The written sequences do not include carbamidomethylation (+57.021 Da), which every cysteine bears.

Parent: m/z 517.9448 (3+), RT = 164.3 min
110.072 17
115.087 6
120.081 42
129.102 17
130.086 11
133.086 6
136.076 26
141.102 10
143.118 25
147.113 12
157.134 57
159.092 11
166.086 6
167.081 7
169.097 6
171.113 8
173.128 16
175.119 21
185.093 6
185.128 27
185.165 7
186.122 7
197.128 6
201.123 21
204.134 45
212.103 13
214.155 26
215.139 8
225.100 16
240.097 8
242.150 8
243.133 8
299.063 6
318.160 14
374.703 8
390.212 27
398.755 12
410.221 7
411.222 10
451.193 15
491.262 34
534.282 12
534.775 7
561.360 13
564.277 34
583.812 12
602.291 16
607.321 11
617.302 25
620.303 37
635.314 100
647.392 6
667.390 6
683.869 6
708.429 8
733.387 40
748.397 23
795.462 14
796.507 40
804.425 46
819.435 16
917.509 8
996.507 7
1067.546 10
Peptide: unknown

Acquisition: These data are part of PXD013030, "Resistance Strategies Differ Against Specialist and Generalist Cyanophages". Experimental condition: organism: Synechococcus; treatment: cyanophage infection. The protease here was trypsin. Fragmentation by HCD; spectra measured on Q Exactive.